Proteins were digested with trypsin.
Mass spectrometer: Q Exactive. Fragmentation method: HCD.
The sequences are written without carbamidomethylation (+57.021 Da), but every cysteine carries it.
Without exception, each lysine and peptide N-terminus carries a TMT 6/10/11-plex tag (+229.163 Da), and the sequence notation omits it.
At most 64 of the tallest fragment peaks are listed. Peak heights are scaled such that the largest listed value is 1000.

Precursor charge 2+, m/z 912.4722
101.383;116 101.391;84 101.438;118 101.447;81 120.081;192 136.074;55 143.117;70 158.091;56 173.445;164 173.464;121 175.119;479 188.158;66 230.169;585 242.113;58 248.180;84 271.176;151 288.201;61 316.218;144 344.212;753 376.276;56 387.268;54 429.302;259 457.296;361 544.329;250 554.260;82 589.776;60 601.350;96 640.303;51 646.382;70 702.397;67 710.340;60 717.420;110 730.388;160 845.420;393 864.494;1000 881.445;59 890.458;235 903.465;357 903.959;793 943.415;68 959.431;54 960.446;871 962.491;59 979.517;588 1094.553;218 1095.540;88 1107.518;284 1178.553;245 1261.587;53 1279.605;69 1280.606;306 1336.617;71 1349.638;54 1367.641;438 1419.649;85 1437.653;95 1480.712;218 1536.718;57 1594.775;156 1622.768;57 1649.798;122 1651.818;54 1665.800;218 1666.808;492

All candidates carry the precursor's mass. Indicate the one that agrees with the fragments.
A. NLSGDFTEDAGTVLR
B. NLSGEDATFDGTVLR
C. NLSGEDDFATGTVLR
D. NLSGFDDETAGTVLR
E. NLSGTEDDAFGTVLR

NLSGEDDFATGTVLR, choice C. b and y ions that find a matching peak: 15 for A, 19 for B, 25 for C, 17 for D and 16 for E.

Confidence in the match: 0.99
Peaks accounted for: 120.081 -> imm. F, 158.091 -> y(1)-NH3, 175.119 -> y(1), 230.169 -> intact tag, 271.176 -> y(2)-NH3, 288.201 -> y(2), 316.218 -> a(1), 344.212 -> b(1), 387.268 -> y(3), 429.302 -> a(2), 457.296 -> b(2), 544.329 -> b(3), 601.350 -> b(4), 646.382 -> y(6), 702.397 -> a(5), 717.420 -> y(7), 730.388 -> b(5), 845.420 -> b(6), 864.494 -> y(8), 903.465 -> prec-H2O²⁺, 903.959 -> prec-NH3²⁺, 943.415 -> b(7)-NH3, 960.446 -> b(7), 962.491 -> y(9)-NH3, 979.517 -> y(9), 1094.553 -> y(10), 1107.518 -> b(8), 1178.553 -> b(9), 1261.587 -> b(10)-H2O, 1279.605 -> b(10), 1280.606 -> y(12), 1336.617 -> b(11), 1349.638 -> y(13)-H2O, 1367.641 -> y(13), 1419.649 -> b(12)-H2O, 1437.653 -> b(12), 1480.712 -> y(14), 1536.718 -> b(13), 1649.798 -> b(14)